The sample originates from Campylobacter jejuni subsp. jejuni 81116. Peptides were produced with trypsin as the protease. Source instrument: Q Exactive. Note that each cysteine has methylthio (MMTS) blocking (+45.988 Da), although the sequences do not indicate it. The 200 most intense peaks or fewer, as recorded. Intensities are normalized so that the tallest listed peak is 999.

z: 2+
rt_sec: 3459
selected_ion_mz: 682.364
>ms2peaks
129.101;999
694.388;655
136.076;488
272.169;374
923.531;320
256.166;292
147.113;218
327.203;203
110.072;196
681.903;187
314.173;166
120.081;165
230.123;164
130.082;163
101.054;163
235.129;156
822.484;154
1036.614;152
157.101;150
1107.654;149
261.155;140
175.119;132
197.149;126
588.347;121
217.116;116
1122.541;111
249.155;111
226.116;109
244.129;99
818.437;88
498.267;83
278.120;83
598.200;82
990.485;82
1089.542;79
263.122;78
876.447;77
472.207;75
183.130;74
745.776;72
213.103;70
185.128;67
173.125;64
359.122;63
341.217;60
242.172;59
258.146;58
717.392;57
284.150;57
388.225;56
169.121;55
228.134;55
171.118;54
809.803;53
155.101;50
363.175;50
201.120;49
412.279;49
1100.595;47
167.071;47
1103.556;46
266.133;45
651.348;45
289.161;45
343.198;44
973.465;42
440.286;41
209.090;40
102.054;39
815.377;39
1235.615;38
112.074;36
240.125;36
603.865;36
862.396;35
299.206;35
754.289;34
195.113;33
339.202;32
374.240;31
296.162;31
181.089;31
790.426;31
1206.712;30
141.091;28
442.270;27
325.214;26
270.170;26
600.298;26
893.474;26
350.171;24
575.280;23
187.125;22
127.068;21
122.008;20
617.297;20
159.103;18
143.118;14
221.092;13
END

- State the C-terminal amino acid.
  K, lysine.

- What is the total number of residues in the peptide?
  Its length is 11 residues.

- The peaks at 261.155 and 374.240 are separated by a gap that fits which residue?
  The interval measures 113.085 and matches leucine or isoleucine (L/I), residue mass 113.084.

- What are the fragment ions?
  147.113 y1 +K, 261.155 y2 +N, 374.240 y3 +I, 651.348 y5 +YN, 893.474 y7 +EL, 1122.541 y9 +ND, 1235.615 y10 +I, 600.298 b5, 876.447 b7 +LY, 990.485 b8 +N, 129.101 y1-18, 244.129 y2-17, 339.202 b3-17, 973.465 b8-17, 102.054 immonium E, 136.076 immonium Y

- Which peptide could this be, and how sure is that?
  KINDELYNINK, probability 99%

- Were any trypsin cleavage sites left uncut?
  Total missed: 1 (after K1).

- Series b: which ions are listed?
  b5, b7 and b8.

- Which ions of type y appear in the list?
  y1, y2, y3, y5, y7, y9 and y10.

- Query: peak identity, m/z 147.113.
  For m/z 147.113, the assignment is y1: the last residue (K), charge 1+.